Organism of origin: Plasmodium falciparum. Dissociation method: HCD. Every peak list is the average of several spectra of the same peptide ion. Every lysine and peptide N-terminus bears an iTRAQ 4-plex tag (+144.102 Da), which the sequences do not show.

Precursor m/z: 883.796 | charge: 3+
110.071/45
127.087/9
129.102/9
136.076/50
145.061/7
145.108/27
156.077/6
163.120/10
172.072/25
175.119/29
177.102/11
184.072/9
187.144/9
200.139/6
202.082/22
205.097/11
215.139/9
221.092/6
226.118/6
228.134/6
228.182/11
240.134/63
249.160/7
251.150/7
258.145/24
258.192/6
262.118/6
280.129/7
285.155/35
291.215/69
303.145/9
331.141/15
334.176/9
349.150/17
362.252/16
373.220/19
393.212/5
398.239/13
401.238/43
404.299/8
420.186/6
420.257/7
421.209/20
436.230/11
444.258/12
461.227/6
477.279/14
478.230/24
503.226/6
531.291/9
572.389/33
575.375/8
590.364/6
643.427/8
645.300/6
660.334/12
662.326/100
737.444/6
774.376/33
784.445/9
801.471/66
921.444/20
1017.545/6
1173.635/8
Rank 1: IDASENFLSNLQGVTDPEQKR
Confidence in the match: high
Modifications: only the fixed ones
Calculated monoisotopic mass: 2648.3649 Da
Source protein: GMP synthase [glutamine-hydrolyzing] (GMPS, Q8IJR9)
Protein positions: 316-336
Organism: Plasmodium falciparum
Order taken from the database: L8-Q12, G13-V14, T15-D16, P17-E18, Q19-K20
What each peak is: 145.108 (intact tag), 175.119 (y1), 240.134 (int. GVT-H2O), 258.145 (int. GVT), 258.192 (b1), 285.155 (int. QGV), 373.220 (b2), 398.239 (int. LQGV), 401.238 (y5^2+), 444.258 (b3), 531.291 (b4), 575.375 (y3), 660.334 (b5), 774.376 (b6), 784.445 (y5-NH3), 801.471 (y5), 921.444 (b7), 1017.545 (y7), 1173.635 (y9)